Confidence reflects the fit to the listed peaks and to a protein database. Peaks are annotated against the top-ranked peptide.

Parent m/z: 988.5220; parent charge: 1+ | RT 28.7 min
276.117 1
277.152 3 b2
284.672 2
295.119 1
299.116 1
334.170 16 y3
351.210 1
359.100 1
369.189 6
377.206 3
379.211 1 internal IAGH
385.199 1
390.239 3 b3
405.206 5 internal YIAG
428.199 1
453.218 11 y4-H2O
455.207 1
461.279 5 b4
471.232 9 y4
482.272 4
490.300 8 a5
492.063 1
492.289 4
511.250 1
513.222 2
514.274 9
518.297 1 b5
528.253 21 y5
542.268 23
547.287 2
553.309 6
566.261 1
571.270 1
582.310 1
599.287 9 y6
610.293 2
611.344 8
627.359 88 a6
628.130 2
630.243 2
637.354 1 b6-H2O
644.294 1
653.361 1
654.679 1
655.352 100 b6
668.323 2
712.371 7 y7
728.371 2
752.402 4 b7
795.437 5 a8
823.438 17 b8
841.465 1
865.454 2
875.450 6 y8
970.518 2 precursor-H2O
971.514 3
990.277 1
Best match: IYIAGHPAF
How sure: very high, 99%
Modifications: none
Chemical formula: C49H69N11O11
Precursor error: -3.1 ppm
Explained intensity: 75%
Bonds covered: 8 of 8
Source protein: Heterogeneous nuclear ribonucleoprotein L (HNRNPL, P14866)
Protein positions: 162-170
Measured neutral mass: 987.515 Da
Stretches of unproven order: none

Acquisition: The biological material was derived from Homo sapiens. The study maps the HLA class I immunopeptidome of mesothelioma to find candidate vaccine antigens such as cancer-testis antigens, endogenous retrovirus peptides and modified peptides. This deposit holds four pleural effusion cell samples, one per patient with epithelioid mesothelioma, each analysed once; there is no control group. Sample conditions: material: pleural effusion cells; clinical group: epithelioid malignant pleural mesothelioma; extract: HLA class I peptides (W6/32 immunoprecipitation). Digestion: none; peptides measured without protease treatment. The mass spectrometer used for acquisition was Bruker Daltonics timsTOF series.